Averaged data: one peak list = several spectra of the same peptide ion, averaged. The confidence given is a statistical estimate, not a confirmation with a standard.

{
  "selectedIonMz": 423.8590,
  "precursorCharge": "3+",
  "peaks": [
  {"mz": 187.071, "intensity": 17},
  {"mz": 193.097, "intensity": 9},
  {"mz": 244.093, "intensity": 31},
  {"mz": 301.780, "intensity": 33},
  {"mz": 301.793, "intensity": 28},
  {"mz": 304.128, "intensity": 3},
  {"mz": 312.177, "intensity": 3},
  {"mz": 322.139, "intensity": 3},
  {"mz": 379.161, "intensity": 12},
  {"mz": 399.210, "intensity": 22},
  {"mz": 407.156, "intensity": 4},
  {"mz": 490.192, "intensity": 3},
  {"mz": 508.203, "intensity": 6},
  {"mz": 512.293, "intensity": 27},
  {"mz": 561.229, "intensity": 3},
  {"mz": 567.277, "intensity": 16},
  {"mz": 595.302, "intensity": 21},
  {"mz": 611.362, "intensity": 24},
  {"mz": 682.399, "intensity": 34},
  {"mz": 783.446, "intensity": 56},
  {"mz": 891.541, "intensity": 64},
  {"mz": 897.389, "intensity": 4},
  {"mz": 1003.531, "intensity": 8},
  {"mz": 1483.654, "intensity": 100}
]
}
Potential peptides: {"DAGYT[+79.9663]AVISHR": "90%", "DAGY[+79.9663]TAVISHR": "5%"}
The site of the modification is ambiguous.
Chemical formula: C51H81N16O20P | Calculated monoisotopic mass: 1268.5551 Da | Bonds covered: 8 of 10 | Protein match: Enolase (eno, P0A6P9) | Residues: 361-371
Interpreted peaks under the best match: {"y2": 312.177, "y3": 399.210, "y4": 512.293, "y5": 611.362, "y6": 682.399, "b2": 187.071, "b3": 244.093, "b4": 407.156, "b5-H3PO4": 490.192, "b6-H3PO4": 561.229, "a4": 379.161}

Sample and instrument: Biological source: Escherichia coli. Fragmented using HCD.